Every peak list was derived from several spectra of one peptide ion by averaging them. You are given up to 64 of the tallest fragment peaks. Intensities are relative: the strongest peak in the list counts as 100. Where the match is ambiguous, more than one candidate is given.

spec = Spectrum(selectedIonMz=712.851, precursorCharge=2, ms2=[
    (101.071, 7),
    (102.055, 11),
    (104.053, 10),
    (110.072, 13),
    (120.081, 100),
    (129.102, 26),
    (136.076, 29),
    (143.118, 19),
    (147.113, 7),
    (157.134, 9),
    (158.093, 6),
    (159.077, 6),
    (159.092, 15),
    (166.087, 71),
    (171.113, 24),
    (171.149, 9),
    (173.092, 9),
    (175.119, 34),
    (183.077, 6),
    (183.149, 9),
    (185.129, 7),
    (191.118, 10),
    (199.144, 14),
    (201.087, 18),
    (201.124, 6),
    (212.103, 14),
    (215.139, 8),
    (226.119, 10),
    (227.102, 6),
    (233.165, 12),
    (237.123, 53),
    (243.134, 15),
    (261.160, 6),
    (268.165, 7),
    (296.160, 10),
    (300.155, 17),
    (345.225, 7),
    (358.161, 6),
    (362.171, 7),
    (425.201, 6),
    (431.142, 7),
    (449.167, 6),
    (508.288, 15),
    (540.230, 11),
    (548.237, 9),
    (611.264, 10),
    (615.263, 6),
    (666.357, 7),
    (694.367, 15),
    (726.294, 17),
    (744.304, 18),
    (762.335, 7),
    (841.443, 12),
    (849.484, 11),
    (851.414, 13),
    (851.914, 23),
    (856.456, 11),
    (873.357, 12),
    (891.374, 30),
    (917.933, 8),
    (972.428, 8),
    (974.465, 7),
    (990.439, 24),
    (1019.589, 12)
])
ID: EALEDADFVVVAF
Assignment confidence: confident, 99%
Modifications: none; Calculated mass: 1423.6871 Da; Intensity explained: 57%; Source protein: Alpha-galactosidase (melA, P06720); Order not shown by the fragments: E1-A2, L3-D7
Peaks accounted for:
* 120.08 = immonium F
* 166.09 = y1
* 237.12 = y2
* 891.37 = b8
* 990.44 = b9
* 171.11 = int. VA
* 143.12 = int. VA-CO
* 201.09 = b2
* 744.30 = b7
* 726.29 = b7-H2O
* 243.13 = int. LE
* 199.14 = int. VV
* 873.36 = b8-H2O
* 102.06 = a1
* 540.23 = b5-H2O
* 611.26 = b6-H2O
* 296.16 = b3-H2O
* 173.09 = a2
* 157.13 = int. AL-CO
* 171.15 = int. VV-CO
* 215.14 = int. LE-CO
* 972.43 = b9-H2O
* 431.14 = int. EDAD
* 185.13 = int. AL
* 362.17 = int. DFV
* 449.17 = int. DADF
* 183.08 = b2-H2O
* 358.16 = int. LED
* 425.20 = b4-H2O

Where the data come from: This one is from Escherichia coli. Spectra were acquired by HCD fragmentation.